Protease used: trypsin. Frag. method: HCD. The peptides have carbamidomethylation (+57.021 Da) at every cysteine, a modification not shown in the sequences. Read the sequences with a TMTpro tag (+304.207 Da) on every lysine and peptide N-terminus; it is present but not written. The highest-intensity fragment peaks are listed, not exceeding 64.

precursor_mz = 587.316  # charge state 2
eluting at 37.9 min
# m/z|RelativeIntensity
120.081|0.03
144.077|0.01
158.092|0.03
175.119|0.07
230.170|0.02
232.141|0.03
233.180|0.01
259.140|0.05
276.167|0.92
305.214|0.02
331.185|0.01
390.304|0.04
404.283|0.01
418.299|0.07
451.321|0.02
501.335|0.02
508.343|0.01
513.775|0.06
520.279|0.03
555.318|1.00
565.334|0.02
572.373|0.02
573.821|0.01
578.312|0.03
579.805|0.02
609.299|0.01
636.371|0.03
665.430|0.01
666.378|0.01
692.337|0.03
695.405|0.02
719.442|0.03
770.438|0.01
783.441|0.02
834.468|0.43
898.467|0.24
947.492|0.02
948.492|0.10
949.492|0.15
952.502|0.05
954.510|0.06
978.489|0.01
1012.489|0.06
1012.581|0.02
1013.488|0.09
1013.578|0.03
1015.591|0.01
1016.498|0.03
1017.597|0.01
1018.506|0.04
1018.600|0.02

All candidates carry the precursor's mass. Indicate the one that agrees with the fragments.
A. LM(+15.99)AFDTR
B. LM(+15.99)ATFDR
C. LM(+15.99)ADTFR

LM(+15.99)AFDTR, listed as A. Totals of matched b and y ions: 8 for A, 5 for B and 5 for C.

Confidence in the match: 0.99
Annotated peaks: 120.081: Imm-F, 158.092: y1-NH3, 175.119: y1, 259.140: y2-NH3, 276.167: y2, 305.214: tag ion, 390.304: a1, 418.299: b1, 501.335: b2-CH4SO, 555.318: p-CH4SO^2, 565.334: b2, 572.373: b3-CH4SO, 578.312: p-H2O^2, 609.299: y5, 636.371: b3, 692.337: y6-CH4SO, 719.442: b4-CH4SO, 783.441: b4, 834.468: b5-CH4SO, 898.467: b5